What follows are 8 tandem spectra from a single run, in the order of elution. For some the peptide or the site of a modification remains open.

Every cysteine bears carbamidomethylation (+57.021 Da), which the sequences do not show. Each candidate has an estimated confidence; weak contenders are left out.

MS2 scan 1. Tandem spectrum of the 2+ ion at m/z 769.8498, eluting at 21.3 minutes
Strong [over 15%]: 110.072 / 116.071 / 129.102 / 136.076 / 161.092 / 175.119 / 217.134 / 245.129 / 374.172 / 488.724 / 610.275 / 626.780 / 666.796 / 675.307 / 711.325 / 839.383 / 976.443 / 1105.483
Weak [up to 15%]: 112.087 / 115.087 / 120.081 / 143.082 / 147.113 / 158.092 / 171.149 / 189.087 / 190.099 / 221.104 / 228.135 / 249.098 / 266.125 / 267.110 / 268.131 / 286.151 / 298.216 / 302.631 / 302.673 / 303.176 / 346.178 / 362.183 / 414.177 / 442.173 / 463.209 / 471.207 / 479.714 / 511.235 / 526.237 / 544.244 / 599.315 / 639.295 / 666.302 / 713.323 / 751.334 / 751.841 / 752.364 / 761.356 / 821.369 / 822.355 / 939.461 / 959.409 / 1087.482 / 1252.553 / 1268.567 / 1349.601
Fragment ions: {"110.072": "imm H", "112.087": "imm R-NH3", "120.081": "imm F", "158.092": "y(1)-NH3+", "161.092": "a(2)+", "175.119": "y(1)+", "189.087": "b(2)+", "217.134": "PF-CO internal", "245.129": "PF internal", "249.098": "EH-H2O internal", "266.125": "HQ internal", "267.110": "EH internal", "268.131": "b(3)-H2O+", "286.151": "y(2)-NH3+", "303.176": "y(2)+", "346.178": "TPF internal", "374.172": "PFE internal", "414.177": "FEH internal", "463.209": "y(3)+", "479.714": "y(7)-H2O++", "488.724": "y(7)++", "544.244": "b(5)-H2O+", "610.275": "y(4)+", "626.780": "y(9)++", "666.302": "y(10)-H2O++", "666.796": "y(10)-NH3++", "675.307": "y(10)++", "711.325": "y(5)+", "821.369": "y(6)-H2O+", "822.355": "y(6)-NH3+", "839.383": "y(6)+", "959.409": "y(7)-NH3+", "976.443": "y(7)+", "1087.482": "y(8)-H2O+", "1105.483": "y(8)+", "1252.553": "y(9)+", "1349.601": "y(10)+"}
Plausible peptides:
  STPFEHQTFCQR with an M+1 precursor (prob. 99%)
From protein: Mitogen-activated protein kinase (EmuJ_000891000, A0A068YGB8)
Measured neutral mass: 1537.685 Da (M+1 peak)

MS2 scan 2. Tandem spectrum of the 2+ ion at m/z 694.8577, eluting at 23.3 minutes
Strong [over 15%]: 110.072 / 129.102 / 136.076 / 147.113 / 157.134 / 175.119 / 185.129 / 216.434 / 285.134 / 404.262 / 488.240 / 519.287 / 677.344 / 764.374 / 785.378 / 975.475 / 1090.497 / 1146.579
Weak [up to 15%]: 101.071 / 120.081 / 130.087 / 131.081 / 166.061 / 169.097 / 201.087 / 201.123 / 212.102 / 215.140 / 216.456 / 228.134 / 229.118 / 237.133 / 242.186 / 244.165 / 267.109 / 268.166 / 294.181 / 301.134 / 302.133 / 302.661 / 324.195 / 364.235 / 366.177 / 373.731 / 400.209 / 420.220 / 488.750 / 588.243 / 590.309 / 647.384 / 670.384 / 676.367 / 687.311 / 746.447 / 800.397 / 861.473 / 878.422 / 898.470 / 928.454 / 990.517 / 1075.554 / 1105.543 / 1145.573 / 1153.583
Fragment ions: {"129.102": "y(1)-H2O+", "130.087": "y(1)-NH3+", "147.113": "y(1)+", "157.134": "a(2)+", "185.129": "b(2)+", "242.186": "y(2)-H2O+", "488.240": "y(9)++", "590.309": "y(5)+", "677.344": "y(6)+", "764.374": "y(7)+", "878.422": "y(8)+", "975.475": "y(9)+", "1090.497": "y(10)+"}
Plausible peptides:
  AIIDPNSSNESLK with an M+1 precursor (prob. 99%)
From protein: N alpha acetyltransferase 15 NatA auxiliary (EmuJ_000817600, A0A068Y728)
Measured neutral mass: 1387.701 Da (M+1 peak)

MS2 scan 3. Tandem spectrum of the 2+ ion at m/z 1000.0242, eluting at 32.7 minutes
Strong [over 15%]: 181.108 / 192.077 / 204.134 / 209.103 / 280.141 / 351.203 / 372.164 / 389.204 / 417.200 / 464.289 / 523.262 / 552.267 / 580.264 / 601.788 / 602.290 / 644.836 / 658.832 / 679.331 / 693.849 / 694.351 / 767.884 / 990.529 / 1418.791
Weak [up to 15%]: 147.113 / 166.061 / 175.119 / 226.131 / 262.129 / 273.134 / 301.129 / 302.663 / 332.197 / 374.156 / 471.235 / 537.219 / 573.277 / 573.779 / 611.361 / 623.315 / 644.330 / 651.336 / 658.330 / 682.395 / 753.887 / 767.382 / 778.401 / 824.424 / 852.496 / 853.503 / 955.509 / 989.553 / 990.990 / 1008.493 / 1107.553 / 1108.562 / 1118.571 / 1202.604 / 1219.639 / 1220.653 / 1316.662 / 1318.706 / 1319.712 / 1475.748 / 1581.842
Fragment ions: {"147.113": "y(1)+", "181.108": "a(2)+", "204.134": "y(2)+", "209.103": "b(2)+", "262.129": "b(3)-H2O+", "273.134": "HY-CO internal", "280.141": "b(3)+", "301.129": "HY internal", "332.197": "IAF internal", "351.203": "y(3)+", "372.164": "AHY internal", "389.204": "a(4)+", "417.200": "b(4)+", "464.289": "y(4)+", "471.235": "AHYV internal", "552.267": "a(5)+", "573.277": "b(10)++", "573.779": "b(10)++ M+1", "580.264": "b(5)+", "601.788": "b(11)++", "602.290": "b(11)++ M+1", "611.361": "y(5)+", "651.336": "a(6)+", "658.330": "b(12)++", "658.832": "b(12)++ M+1", "679.331": "b(6)+", "682.395": "y(6)+", "693.849": "b(13)++", "694.351": "b(13)++ M+1", "767.382": "b(14)++", "767.884": "b(14)++ M+1", "778.401": "b(7)+", "852.496": "y(8)+", "853.503": "y(8)+ M+1", "989.553": "y(9)+", "1008.493": "b(9)+", "1219.639": "y(11)+", "1220.653": "y(11)+ M+1", "1318.706": "y(12)+", "1319.712": "y(12)+ M+1"}
Plausible peptides:
  AHAHYVVTEHGIAFLFGK with an M+2 precursor (prob. 99%)
From protein: Acetyl coenzyme A hydrolase transferase (EmuJ_001087900, A0A068YM40)
Measured neutral mass: 1998.034 Da (M+2 peak)

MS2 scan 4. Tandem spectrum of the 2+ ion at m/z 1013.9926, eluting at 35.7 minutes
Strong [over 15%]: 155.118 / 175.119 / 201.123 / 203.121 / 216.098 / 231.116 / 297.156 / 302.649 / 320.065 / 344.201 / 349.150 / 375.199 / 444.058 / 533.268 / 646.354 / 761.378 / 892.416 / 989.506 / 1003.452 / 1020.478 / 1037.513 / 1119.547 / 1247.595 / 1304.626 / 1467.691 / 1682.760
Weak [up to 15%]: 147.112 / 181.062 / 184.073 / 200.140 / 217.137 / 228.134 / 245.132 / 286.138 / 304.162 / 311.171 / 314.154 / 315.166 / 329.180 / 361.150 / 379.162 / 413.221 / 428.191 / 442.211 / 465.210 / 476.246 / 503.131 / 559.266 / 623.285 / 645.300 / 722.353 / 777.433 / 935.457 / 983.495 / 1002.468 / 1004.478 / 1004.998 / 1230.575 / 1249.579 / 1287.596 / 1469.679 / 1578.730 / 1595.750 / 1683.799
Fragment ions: {"175.119": "y(1)+", "200.140": "QV-CO internal", "201.123": "LS internal", "203.121": "a(2)+", "216.098": "SQ internal", "217.137": "ML-CO internal", "228.134": "QV internal", "231.116": "b(2)+", "245.132": "ML internal", "286.138": "DIG internal", "304.162": "y(2)+", "311.171": "LSQ-H2O internal", "329.180": "LSQ internal", "344.201": "b(3)+", "349.150": "QYG internal", "361.150": "SQY-H2O internal", "375.199": "y(3)+", "379.162": "SQY internal", "413.221": "b(4)-H2O+", "476.246": "y(4)+", "533.268": "y(5)+", "646.354": "y(6)+", "722.353": "b(6)+", "761.378": "y(7)+", "892.416": "y(8)+", "1002.468": "y(9)-H2O+", "1003.452": "y(9)-NH3+", "1004.478": "prec-H2O++", "1020.478": "y(9)+", "1119.547": "y(10)+", "1230.575": "y(11)-NH3+", "1247.595": "y(11)+", "1287.596": "y(12)-NH3+", "1304.626": "y(12)+", "1467.691": "y(13)+", "1578.730": "y(14)-NH3+", "1595.750": "y(14)+"}
Plausible peptides:
  VMLSQYGQVQMDIGTAER with an M+1 precursor (prob. 99%)
From protein: Endophilin B2 (EmuJ_000060900, A0A087VXH4)
Measured neutral mass: 2025.971 Da (M+1 peak)

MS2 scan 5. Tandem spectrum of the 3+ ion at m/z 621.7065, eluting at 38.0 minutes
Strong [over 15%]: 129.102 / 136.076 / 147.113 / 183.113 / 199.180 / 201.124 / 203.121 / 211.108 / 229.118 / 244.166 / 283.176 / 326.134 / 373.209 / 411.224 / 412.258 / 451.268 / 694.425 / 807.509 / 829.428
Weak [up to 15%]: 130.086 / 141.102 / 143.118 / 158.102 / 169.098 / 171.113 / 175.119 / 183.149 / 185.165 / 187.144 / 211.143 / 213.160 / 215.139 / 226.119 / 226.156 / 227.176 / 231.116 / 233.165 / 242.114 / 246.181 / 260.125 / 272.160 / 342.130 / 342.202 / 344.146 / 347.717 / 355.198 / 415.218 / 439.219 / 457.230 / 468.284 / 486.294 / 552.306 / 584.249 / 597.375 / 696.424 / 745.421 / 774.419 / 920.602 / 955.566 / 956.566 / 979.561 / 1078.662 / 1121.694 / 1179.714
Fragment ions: {"129.102": "y(1)-H2O+", "130.086": "y(1)-NH3+", "141.102": "PA-CO internal", "147.113": "y(1)+", "169.098": "PA internal", "183.149": "IP-CO internal", "187.144": "IT-CO internal", "199.180": "II-CO internal", "201.124": "a(2)+", "211.108": "b(2)-H2O+", "211.143": "IP internal", "215.139": "IT internal", "226.156": "y(2)-H2O+", "227.176": "II internal", "229.118": "b(2)+", "242.114": "TSA-H2O internal", "244.166": "y(2)+", "260.125": "TSA internal", "272.160": "SAL internal", "283.176": "PGK internal", "326.134": "b(3)-H2O+", "342.202": "DII internal", "344.146": "b(3)+", "347.717": "y(7)++", "373.209": "ITSA internal", "412.258": "y(4)+", "439.219": "b(4)-H2O+", "451.268": "PGKPA internal", "457.230": "b(4)+", "552.306": "b(5)-H2O+", "597.375": "y(6)+", "694.425": "y(7)+", "807.509": "y(8)+", "920.602": "y(9)+", "1078.662": "y(11)+", "1179.714": "y(12)+"}
Plausible peptides:
  EVDIIITSALIPGKPAPK with an M+1 precursor (prob. 99%)
From protein: NAD(P) transhydrogenase, mitochondrial (A0A068Y5L2)
Measured neutral mass: 1862.098 Da (M+1 peak)

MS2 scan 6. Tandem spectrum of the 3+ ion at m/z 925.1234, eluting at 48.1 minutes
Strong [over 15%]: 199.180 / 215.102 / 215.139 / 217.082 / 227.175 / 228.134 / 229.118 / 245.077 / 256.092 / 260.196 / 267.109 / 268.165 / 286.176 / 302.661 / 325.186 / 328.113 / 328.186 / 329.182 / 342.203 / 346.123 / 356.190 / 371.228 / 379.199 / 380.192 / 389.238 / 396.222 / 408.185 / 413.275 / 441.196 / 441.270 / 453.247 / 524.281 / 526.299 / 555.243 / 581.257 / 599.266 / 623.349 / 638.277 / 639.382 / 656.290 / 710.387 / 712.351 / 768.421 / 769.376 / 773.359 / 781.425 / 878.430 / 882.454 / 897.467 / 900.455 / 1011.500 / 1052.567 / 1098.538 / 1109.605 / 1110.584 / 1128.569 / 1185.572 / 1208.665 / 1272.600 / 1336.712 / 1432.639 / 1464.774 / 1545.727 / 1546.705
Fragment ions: {"199.180": "IL-CO internal", "215.102": "DV internal", "215.139": "TI internal", "217.082": "TD internal", "227.175": "IL internal", "228.134": "b(3)+", "229.118": "ID internal", "245.077": "DE internal", "260.196": "y(2)+", "267.109": "HE internal", "328.113": "TDE-H2O internal", "328.186": "IDV internal", "329.182": "b(4)+", "342.203": "LID internal", "346.123": "TDE internal", "371.228": "y(3)-H2O+", "380.192": "EIH internal", "389.238": "y(3)+", "441.270": "LIDV internal", "526.299": "y(4)+", "555.243": "b(6)-H2O+", "639.382": "y(5)+", "656.290": "b(7)-H2O+", "768.421": "y(6)+", "769.376": "b(8)-H2O+", "773.359": "y(13)++", "882.454": "b(9)-H2O+", "897.467": "y(7)+", "900.455": "b(9)+", "1011.500": "y(8)+", "1098.538": "y(9)+", "1128.569": "b(11)+", "1185.572": "y(10)+", "1272.600": "y(11)+", "1432.639": "y(12)+", "1545.727": "y(13)+"}
Plausible peptides:
  GLGTDETILIDVICSSSNEEIHELK with an M+1 precursor (prob. 99%)
From protein: Annexin (EmuJ_000244000, A0A087W210)
Measured neutral mass: 2772.348 Da (M+1 peak)

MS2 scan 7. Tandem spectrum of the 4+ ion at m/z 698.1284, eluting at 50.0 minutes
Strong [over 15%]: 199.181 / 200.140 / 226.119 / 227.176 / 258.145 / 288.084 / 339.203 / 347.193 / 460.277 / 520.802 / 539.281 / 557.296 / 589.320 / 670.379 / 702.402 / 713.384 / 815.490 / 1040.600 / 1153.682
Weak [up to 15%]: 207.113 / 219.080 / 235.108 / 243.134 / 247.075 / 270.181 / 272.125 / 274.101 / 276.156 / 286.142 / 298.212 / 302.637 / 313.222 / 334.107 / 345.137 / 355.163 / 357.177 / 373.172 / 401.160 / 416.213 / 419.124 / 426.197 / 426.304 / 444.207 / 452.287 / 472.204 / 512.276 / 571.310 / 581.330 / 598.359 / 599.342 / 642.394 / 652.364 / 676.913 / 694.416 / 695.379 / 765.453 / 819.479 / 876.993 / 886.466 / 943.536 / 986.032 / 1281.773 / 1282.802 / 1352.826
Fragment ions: {"199.181": "a(2)+", "200.140": "AK internal", "207.113": "FS-CO internal", "219.080": "SM internal", "226.119": "PQ internal", "227.176": "b(2)+", "235.108": "FS internal", "243.134": "LE internal", "247.075": "MD internal", "258.145": "y(2)-H2O+", "272.125": "DGV internal", "276.156": "y(2)+", "286.142": "GDI internal", "288.084": "DGD internal", "298.212": "b(3)+", "313.222": "IAK internal", "334.107": "SMD internal", "339.203": "LPQ internal", "347.193": "y(3)+", "357.177": "GDIA internal", "373.172": "TDGV internal", "419.124": "MDGD internal", "452.287": "LPQI internal", "460.277": "y(4)+", "520.802": "y(9)++", "571.310": "b(6)+", "581.330": "PQILE internal", "589.320": "y(5)+", "652.364": "b(7)-H2O+", "670.379": "b(7)+", "676.913": "y(12)++", "694.416": "PQILEL internal", "702.402": "y(6)+", "815.490": "y(7)+", "819.479": "y(15)++", "876.993": "y(16)++", "886.466": "b(9)-H2O+", "986.032": "y(18)++", "1040.600": "y(9)+", "1153.682": "y(10)+", "1281.773": "y(11)+", "1352.826": "y(12)+"}
Plausible peptides:
  LIATDGVFSMDGDIAKLPQILELAEK with an M+2 precursor (prob. 99%)
From protein: 2 amino 3 ketobutyrate coenzyme A ligase (EmuJ_000107200, A0A087VY86)
Measured neutral mass: 2788.484 Da (M+2 peak)

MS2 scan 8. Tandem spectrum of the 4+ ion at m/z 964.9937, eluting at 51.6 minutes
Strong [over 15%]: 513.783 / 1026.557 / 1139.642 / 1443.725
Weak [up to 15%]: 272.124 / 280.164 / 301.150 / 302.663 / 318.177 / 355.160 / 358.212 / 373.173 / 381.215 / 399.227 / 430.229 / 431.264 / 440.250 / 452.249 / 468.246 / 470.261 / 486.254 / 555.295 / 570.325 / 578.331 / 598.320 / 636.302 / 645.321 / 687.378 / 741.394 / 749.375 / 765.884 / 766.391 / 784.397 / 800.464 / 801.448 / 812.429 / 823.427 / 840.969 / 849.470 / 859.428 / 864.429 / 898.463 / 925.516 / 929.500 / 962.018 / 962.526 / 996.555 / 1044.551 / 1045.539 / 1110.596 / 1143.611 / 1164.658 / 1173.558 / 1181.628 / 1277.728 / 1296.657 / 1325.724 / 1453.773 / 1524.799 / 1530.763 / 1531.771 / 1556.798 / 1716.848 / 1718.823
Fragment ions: {"301.150": "TAQ internal", "358.212": "PFL internal", "399.227": "PSLT internal", "430.229": "y(4)+", "470.261": "PSLTA internal", "513.783": "y(9)++", "555.295": "b(5)-H2O+", "570.325": "y(10)++", "598.320": "PSLTAQ internal", "636.302": "PFLYD internal", "687.378": "y(6)+", "800.464": "y(7)+", "864.429": "b(15)-H2O++", "929.500": "y(8)+", "962.018": "y(17)++", "962.526": "y(17)++ M+1", "1026.557": "y(9)+", "1045.539": "b(9)-H2O+", "1139.642": "y(10)+", "1325.724": "y(11)+", "1453.773": "y(12)+"}
Plausible peptides:
  NTPFLYDLVMTHALEWPSLTAQWLPEITRPEGK with an M+3 precursor (prob. 50%)
  N[+0.9840]TPFLYDLVMTHALEWPSLTAQWLPEITRPEGK with an M+2 precursor (prob. 35%)
From protein: Retinoblastoma binding protein 4 (EmuJ_000088600, A0A087VXX2)
Measured neutral mass: 3855.946 Da (M+3 peak)

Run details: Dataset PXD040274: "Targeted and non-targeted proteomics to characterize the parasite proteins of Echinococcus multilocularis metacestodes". Species: Echinococcus multilocularis. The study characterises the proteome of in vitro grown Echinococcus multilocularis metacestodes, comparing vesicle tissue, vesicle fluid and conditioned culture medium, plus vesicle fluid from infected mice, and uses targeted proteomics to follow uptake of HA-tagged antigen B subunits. Sample details: material: metacestode vesicle tissue; method: nanoLC C18, Q Exactive, data-dependent label-free. Proteins were digested with trypsin. The fragmentation method was HCD.